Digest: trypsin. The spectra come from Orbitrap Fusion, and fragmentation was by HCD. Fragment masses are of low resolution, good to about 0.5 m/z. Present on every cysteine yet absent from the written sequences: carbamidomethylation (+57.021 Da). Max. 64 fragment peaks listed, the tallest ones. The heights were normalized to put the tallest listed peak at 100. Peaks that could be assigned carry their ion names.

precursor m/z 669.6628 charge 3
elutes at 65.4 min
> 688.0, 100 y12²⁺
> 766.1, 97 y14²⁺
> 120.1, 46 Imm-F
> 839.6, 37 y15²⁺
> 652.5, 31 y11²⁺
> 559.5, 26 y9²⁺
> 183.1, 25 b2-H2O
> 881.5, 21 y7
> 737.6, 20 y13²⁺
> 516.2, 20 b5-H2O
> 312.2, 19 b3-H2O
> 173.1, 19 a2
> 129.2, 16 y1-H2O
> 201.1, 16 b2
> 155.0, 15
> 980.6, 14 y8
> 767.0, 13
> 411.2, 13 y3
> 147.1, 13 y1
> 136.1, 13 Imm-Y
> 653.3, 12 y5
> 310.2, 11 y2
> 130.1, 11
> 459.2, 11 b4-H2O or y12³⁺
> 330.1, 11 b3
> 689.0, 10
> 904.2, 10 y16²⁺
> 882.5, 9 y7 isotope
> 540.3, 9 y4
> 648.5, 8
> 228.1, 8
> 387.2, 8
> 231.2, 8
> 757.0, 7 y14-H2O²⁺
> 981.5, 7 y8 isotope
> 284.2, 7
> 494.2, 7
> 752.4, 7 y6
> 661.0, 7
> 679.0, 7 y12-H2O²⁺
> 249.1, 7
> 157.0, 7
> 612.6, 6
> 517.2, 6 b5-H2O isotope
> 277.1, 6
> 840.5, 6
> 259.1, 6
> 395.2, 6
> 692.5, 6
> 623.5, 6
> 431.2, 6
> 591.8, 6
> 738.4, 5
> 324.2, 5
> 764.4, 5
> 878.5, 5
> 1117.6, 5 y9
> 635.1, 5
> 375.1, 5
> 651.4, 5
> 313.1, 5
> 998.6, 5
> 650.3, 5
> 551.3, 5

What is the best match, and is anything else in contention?
1) EAEFGVAGEHVEVIETYK (99%)